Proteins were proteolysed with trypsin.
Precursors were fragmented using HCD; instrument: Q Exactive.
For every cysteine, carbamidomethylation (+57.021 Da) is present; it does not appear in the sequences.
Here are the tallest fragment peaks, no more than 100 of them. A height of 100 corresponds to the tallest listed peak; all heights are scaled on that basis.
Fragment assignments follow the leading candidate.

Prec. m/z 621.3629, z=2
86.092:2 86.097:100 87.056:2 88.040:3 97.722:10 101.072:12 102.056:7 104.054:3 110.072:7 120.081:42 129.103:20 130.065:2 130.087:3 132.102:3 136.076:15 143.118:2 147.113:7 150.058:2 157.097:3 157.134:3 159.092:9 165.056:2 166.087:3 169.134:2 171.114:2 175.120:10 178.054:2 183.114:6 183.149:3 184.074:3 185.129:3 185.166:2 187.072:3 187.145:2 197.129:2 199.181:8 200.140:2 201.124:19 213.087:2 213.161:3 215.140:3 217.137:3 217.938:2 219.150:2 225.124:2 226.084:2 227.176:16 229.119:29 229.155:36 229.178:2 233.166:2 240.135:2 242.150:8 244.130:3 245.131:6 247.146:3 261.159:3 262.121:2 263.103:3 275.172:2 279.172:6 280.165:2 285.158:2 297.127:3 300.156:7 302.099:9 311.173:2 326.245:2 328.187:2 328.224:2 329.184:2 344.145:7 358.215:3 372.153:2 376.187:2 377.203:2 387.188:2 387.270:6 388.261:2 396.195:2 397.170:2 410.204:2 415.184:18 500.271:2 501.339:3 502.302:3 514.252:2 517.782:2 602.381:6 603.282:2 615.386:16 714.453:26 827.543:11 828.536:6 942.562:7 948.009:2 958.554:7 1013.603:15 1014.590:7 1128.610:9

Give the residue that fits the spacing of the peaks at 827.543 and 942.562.
Gap of 115.019 observed, consistent with residue mass 115.027 for aspartate (D).

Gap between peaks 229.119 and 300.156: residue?
Delta = 71.037; match: alanine (A) (residue mass 71.037).

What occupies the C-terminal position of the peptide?
R (arginine).

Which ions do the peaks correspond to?
86.097  imm L/I
88.040  imm D
175.120  y1
185.166  IV-CO internal
187.072  DA internal
201.124  a2
213.161  IV internal
229.119  b2
300.156  b3
302.099  DAD internal
326.245  IVI internal
328.187  DIV internal
387.188  a4
387.270  y3
397.170  b4-H2O
415.184  b4
502.302  y4
615.386  y5
714.453  y6
827.543  y7
942.562  y8
1013.603  y9

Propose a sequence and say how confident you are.
IDADIVIDVLR - 0.99

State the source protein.
EF-hand domain-containing protein (NEMVEDRAFT_v1g160631, A7RMQ1), residues 27 to 37.